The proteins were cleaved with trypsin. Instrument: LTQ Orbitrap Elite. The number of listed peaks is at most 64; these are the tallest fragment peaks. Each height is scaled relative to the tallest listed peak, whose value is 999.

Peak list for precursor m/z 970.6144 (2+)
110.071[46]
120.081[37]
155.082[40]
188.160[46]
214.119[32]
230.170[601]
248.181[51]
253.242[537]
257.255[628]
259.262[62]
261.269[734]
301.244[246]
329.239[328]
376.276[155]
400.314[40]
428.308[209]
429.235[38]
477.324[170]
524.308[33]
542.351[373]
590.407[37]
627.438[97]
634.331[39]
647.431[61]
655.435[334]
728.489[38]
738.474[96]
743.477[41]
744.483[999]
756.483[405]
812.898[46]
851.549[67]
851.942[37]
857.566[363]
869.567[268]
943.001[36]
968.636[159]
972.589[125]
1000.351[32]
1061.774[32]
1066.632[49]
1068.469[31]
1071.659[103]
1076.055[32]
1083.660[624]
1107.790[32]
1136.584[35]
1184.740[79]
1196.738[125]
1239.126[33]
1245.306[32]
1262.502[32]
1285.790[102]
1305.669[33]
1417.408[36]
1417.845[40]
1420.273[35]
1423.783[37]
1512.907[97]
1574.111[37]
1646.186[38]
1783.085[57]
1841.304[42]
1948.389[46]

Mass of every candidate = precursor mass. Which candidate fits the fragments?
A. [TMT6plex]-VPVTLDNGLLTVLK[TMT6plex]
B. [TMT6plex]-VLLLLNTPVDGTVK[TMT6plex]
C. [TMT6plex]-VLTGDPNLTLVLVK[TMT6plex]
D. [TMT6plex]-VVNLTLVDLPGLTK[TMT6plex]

Candidate D. Matched ions (b and y): 2 for A, 2 for B, 2 for C and 20 for D.

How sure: 99%
Annotation: internal PG at 155.082, internal VN at 214.119, whole tag at 230.170, a1 at 301.244, b1 at 329.239, y1 at 376.276, a2 at 400.314, b2 at 428.308, internal TLVD at 429.235, y2 at 477.324, b3 at 542.351, y3 at 590.407, a4 at 627.438, y4 at 647.431, b4 at 655.435, a5 at 728.489, b5-H2O at 738.474, y5 at 744.483, b5 at 756.483, b6-H2O at 851.549, y6 at 857.566, b6 at 869.567, b7 at 968.636, y7 at 972.589, b8-NH3 at 1066.632, y8 at 1071.659, b8 at 1083.660, y9 at 1184.740, b9 at 1196.738, y10 at 1285.790, y12 at 1512.907